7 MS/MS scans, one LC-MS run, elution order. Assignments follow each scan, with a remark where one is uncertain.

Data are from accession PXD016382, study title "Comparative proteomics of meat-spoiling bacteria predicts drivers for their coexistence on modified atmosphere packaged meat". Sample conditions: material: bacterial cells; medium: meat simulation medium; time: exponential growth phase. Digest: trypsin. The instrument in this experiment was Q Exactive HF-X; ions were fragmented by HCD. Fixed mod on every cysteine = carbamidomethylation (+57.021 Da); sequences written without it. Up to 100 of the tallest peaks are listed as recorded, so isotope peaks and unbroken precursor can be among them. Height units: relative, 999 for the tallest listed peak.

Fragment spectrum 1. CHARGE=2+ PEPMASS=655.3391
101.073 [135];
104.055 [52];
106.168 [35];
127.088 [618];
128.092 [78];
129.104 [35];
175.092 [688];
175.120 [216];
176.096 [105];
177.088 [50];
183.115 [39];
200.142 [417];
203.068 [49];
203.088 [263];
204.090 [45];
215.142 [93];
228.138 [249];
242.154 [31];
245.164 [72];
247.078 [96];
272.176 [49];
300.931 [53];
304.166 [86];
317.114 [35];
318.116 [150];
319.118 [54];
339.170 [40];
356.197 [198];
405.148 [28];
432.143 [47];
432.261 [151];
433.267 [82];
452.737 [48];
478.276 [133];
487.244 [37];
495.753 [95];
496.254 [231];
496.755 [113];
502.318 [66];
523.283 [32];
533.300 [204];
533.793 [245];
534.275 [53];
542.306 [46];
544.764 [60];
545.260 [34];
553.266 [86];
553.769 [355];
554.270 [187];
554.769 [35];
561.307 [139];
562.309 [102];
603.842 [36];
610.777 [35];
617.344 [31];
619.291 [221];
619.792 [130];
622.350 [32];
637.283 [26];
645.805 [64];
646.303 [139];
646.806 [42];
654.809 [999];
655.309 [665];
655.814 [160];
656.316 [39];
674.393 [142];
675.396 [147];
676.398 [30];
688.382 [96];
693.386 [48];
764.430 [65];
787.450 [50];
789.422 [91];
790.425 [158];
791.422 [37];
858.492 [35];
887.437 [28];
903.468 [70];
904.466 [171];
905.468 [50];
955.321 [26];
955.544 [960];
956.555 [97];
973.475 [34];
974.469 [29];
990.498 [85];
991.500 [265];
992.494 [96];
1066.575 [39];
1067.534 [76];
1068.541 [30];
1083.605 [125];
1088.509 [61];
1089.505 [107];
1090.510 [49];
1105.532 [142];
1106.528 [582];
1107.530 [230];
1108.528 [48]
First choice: EISSEAAVNHPR (80%); alternatively another sequence or form (20%)
Labelled peaks: {"175.120": "y1", "272.176": "y2", "523.283": "y4", "622.350": "y5", "693.386": "y6", "764.430": "y7", "1067.534": "y10", "534.275": "y10++", "215.142": "a2", "1068.541": "y10 iso1"}

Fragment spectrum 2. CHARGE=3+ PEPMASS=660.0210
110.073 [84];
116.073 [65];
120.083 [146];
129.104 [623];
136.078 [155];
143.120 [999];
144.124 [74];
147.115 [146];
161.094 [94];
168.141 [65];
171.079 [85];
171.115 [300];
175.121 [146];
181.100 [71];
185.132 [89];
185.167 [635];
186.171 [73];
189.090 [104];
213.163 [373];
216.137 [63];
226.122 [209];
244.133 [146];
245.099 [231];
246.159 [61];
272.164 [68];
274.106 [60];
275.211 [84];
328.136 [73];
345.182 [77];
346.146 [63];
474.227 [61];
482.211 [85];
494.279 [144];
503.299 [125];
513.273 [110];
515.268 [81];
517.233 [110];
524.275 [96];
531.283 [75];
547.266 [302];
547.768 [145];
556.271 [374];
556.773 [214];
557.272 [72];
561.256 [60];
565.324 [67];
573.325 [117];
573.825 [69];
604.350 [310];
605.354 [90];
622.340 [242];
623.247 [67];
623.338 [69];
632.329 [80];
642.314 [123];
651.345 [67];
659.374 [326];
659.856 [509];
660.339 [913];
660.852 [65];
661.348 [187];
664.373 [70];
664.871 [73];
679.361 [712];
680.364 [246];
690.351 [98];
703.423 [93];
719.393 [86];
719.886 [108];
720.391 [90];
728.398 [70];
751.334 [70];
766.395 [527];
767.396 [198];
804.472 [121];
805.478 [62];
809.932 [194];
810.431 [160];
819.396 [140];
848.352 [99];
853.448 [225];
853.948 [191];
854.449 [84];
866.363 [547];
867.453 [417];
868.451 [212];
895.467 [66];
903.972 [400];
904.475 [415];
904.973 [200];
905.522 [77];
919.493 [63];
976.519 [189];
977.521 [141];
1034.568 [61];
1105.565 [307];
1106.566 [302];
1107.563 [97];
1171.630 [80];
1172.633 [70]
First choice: GITSYQGVHEFNQQLKK selected as M+1 (99%)
Labelled peaks: {"147.115": "y1", "275.211": "y2", "1034.568": "y8", "1171.630": "y9", "664.373": "y11++", "728.398": "y12++", "809.932": "y13++", "853.448": "y14++", "903.972": "y15++", "171.115": "b2", "272.164": "b3", "129.104": "y1-H2O", "719.393": "y12-H2O++", "719.886": "y12-NH3++", "895.467": "y15-NH3++", "143.120": "a2", "110.073": "immonium H", "120.083": "immonium F", "136.078": "immonium Y", "144.124": "a2 iso1", "664.871": "y11++ iso1", "720.391": "y12-NH3++ iso1", "810.431": "y13++ iso1", "853.948": "y14++ iso1", "854.449": "y14++ iso2", "904.475": "y15++ iso1", "904.973": "y15++ iso2", "1172.633": "y9 iso1"}

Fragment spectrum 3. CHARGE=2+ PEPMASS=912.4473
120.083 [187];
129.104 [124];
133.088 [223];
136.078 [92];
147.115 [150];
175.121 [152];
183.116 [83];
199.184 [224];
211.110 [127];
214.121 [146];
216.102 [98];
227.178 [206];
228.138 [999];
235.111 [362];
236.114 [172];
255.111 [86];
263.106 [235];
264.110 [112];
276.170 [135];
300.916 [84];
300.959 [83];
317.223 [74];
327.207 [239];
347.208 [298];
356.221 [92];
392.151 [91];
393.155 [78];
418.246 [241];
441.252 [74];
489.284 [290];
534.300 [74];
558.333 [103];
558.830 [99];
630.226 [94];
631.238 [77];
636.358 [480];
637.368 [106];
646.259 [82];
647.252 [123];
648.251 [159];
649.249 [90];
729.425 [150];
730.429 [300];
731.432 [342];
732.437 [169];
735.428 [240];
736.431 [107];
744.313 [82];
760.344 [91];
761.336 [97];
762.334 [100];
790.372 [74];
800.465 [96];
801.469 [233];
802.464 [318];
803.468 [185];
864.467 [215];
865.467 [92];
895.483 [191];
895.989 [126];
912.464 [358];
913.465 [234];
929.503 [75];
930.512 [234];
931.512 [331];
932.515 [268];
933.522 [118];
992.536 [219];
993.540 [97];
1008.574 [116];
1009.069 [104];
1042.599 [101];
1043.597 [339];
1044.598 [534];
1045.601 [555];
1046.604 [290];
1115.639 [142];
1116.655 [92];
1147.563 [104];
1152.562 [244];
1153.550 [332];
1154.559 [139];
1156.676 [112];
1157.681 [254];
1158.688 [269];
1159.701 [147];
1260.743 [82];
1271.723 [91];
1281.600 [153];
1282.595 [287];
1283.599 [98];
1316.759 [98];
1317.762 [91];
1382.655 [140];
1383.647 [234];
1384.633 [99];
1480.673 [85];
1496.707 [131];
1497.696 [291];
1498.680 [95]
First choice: INVN[Deamidated]TECQEVFAAATR (55%); alternatively INVNTECQ[Deamidated]EVFAAATR (20%); alternatively INVNTECQEVFAAATR selected as M+1 (15%)
Labelled peaks, taking the likeliest candidate: {"175.121": "y1", "276.170": "y2", "347.208": "y3", "418.246": "y4", "489.284": "y5", "636.358": "y6", "735.428": "y7", "864.467": "y8", "992.536": "y9", "1152.562": "y10", "1281.600": "y11", "1382.655": "y12", "1497.696": "y13", "228.138": "b2", "327.207": "b3", "790.372": "y14-NH3++", "211.110": "b2-NH3", "214.121": "internal-AAA", "120.083": "immonium F", "736.431": "y7 iso1", "865.467": "y8 iso1", "993.540": "y9 iso1", "1383.647": "y12 iso1"}

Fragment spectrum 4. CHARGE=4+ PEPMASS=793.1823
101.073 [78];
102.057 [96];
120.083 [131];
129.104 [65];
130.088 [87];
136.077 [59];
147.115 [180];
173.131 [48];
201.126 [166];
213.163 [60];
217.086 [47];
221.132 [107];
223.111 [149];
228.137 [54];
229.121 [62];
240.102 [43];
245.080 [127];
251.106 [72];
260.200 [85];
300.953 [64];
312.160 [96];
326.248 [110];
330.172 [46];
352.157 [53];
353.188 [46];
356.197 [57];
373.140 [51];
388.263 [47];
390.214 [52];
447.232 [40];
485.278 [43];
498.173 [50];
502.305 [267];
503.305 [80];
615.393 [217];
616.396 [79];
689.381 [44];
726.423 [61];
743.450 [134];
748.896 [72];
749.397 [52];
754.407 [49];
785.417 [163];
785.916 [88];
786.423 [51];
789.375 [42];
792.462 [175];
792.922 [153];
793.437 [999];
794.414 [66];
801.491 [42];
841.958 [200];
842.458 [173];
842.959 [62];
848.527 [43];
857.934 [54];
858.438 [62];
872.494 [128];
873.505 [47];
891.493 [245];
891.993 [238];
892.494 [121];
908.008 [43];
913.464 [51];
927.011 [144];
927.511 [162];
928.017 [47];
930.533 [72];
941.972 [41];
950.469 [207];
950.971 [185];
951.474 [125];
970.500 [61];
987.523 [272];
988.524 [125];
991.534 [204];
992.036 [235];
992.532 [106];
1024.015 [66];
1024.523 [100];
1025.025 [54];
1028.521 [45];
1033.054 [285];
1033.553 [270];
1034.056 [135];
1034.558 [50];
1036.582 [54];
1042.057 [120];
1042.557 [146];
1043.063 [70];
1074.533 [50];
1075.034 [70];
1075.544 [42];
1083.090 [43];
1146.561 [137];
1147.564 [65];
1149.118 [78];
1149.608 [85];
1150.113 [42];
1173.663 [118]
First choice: SYTIVGSRPTEHLQLVAETVDEQINQIK selected as M+1 (99%)
Labelled peaks: {"147.115": "y1", "260.200": "y2", "388.263": "y3", "502.305": "y4", "615.393": "y5", "743.450": "y6", "872.494": "y7", "987.523": "y8", "251.106": "b2", "352.157": "b3", "785.417": "b14++", "841.958": "b15++", "891.493": "b16++", "927.011": "b17++", "991.534": "b18++", "1042.057": "b19++", "1149.118": "b21++", "970.500": "b26+++", "129.104": "y1-H2O", "130.088": "y1-NH3", "485.278": "y4-NH3", "726.423": "y6-NH3", "447.232": "b4-H2O", "1033.054": "b19-H2O++", "1083.090": "b20-NH3++", "223.111": "a2", "173.131": "internal-TV-CO", "201.126": "internal-TV", "213.163": "internal-IV", "217.086": "internal-DE-CO", "228.137": "internal-IN", "245.080": "internal-DE", "312.160": "internal-ETV-H2O", "330.172": "internal-ETV", "356.197": "internal-QIN", "373.140": "internal-DEQ", "101.073": "immonium Q", "102.057": "immonium E", "136.077": "immonium Y", "503.305": "y4 iso1", "616.396": "y5 iso1", "785.916": "b14++ iso1", "786.423": "b14++ iso2", "842.458": "b15++ iso1", "842.959": "b15++ iso2", "891.993": "b16++ iso1", "892.494": "b16++ iso2", "927.511": "b17++ iso1", "928.017": "b17++ iso2", "988.524": "y8 iso1", "992.036": "b18++ iso1", "992.532": "b18++ iso2", "1033.553": "b19-H2O++ iso1", "1034.056": "b19-H2O++ iso2", "1034.558": "b19-H2O++ iso3", "1042.557": "b19++ iso1", "1043.063": "b19++ iso2"}

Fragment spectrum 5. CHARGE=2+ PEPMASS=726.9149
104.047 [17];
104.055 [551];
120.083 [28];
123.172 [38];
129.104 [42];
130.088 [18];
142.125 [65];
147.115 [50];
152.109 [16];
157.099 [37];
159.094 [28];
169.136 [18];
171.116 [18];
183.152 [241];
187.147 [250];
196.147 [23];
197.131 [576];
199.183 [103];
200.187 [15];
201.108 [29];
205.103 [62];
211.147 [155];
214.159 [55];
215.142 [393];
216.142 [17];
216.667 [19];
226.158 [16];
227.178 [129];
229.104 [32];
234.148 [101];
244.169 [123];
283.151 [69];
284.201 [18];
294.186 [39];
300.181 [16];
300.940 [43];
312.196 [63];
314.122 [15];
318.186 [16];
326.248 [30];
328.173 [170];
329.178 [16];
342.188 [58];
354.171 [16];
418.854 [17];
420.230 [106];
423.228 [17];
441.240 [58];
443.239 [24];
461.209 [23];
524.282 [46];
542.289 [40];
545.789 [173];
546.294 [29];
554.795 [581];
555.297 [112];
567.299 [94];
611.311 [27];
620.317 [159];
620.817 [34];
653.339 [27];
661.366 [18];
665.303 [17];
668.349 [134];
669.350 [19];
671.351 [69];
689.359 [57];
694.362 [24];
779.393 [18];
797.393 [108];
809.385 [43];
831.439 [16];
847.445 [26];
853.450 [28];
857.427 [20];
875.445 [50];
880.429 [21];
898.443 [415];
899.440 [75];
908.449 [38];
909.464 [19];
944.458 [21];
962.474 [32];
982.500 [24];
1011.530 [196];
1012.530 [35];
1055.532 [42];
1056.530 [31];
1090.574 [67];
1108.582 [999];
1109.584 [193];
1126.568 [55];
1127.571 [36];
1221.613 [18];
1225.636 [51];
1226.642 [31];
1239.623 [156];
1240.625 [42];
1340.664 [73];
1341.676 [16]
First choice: ILVAFVDNLRYE selected as M+1 (40%); alternatively another sequence or form (60%)
Labelled peaks: {"694.362": "y5", "809.385": "y6", "1055.532": "y8", "1126.568": "y9", "1225.636": "y10", "227.178": "b2", "326.248": "b3", "199.183": "a2", "120.083": "immonium F", "200.187": "a2 iso1", "1056.530": "y8 iso1", "1127.571": "y9 iso1", "1226.642": "y10 iso1"}

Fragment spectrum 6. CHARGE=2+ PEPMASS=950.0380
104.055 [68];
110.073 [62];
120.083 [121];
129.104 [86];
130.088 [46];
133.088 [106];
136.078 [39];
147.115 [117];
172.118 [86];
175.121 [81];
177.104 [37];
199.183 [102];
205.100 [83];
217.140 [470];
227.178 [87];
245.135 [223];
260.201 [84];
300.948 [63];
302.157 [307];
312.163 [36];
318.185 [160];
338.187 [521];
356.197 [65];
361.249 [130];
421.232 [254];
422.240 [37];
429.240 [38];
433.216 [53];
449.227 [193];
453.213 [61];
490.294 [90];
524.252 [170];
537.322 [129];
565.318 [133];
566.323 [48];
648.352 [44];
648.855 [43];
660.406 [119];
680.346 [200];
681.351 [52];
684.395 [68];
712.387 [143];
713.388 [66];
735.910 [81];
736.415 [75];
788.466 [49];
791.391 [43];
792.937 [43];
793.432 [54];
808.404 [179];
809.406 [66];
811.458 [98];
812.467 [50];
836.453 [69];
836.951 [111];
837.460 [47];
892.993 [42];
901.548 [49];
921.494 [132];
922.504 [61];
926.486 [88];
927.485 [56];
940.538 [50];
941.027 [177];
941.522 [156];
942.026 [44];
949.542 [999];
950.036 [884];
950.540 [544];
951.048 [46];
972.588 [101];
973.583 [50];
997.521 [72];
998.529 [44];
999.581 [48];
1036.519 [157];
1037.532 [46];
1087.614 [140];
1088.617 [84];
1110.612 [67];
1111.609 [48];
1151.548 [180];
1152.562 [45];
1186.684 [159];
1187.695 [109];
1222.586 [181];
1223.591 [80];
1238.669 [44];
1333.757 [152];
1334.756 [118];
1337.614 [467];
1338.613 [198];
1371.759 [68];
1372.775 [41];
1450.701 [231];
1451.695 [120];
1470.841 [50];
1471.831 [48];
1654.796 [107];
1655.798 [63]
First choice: ILSNHFVDALQGLETLK selected as M+1 (99%)
Labelled peaks: {"147.115": "y1", "260.201": "y2", "361.249": "y3", "490.294": "y4", "660.406": "y6", "788.466": "y7", "901.548": "y8", "972.588": "y9", "1087.614": "y10", "1186.684": "y11", "1333.757": "y12", "735.910": "y13++", "792.937": "y14++", "836.453": "y15++", "892.993": "y16++", "227.178": "b2", "565.318": "b5", "712.387": "b6", "811.458": "b7", "926.486": "b8", "997.521": "b9", "1110.612": "b10", "1238.669": "b11", "648.352": "b12++", "129.104": "y1-H2O", "130.088": "y1-NH3", "199.183": "a2", "537.322": "a5", "684.395": "a6", "940.538": "precursor-H2O++", "941.027": "precursor-NH3++", "949.542": "precursor++", "433.216": "internal-FVDA", "110.073": "immonium H", "120.083": "immonium F", "566.323": "b5 iso1", "648.855": "b12++ iso1", "713.388": "b6 iso1", "736.415": "y13++ iso1", "793.432": "y14++ iso1", "812.467": "b7 iso1", "836.951": "y15++ iso1", "927.485": "b8 iso1", "941.522": "precursor-NH3++ iso1", "942.026": "precursor-NH3++ iso2", "950.036": "precursor++ iso1", "950.540": "precursor++ iso2", "951.048": "precursor++ iso3", "973.583": "y9 iso1", "998.529": "b9 iso1", "1088.617": "y10 iso1", "1111.609": "b10 iso1", "1187.695": "y11 iso1", "1334.756": "y12 iso1"}

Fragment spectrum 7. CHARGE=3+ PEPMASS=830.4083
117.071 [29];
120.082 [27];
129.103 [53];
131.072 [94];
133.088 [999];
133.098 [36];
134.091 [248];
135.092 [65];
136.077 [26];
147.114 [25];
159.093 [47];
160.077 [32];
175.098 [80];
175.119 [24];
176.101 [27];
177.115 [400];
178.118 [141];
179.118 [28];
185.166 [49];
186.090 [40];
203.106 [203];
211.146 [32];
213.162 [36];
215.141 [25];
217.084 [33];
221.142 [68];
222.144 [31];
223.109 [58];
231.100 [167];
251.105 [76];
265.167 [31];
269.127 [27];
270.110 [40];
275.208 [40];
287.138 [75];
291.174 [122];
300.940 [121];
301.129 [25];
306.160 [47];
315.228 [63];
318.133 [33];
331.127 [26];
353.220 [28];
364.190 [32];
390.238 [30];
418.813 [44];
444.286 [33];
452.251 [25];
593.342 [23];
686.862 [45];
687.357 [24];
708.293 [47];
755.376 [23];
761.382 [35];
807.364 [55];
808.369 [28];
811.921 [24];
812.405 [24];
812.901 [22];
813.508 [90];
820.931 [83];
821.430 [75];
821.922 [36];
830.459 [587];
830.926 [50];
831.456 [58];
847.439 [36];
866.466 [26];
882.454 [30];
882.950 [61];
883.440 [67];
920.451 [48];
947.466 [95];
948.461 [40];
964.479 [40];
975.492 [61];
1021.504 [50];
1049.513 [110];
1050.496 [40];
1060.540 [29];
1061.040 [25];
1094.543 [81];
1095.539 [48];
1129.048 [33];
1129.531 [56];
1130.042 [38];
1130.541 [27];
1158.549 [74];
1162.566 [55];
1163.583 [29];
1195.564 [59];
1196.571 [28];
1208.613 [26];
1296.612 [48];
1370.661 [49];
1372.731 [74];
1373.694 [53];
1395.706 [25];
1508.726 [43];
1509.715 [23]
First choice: TESENYAAIN[Deamidated]WNSFEDIIDKK selected as M+1 (60%); alternatively TESENYAAINWN[Deamidated]SFEDIIDKK selected as M+1 (15%); alternatively another sequence or form (25%)
Labelled peaks, taking the likeliest candidate: {"147.114": "y1", "275.208": "y2", "390.238": "y3", "1208.613": "y10", "755.376": "y12++", "811.921": "y13++", "847.439": "y14++", "882.950": "y15++", "964.479": "y16++", "1021.504": "y17++", "1129.531": "y19++", "231.100": "b2", "318.133": "b3", "129.103": "y1-H2O", "203.106": "a2", "120.082": "immonium F", "136.077": "immonium Y", "159.093": "immonium W", "1130.042": "y19++ iso1", "1130.541": "y19++ iso2"}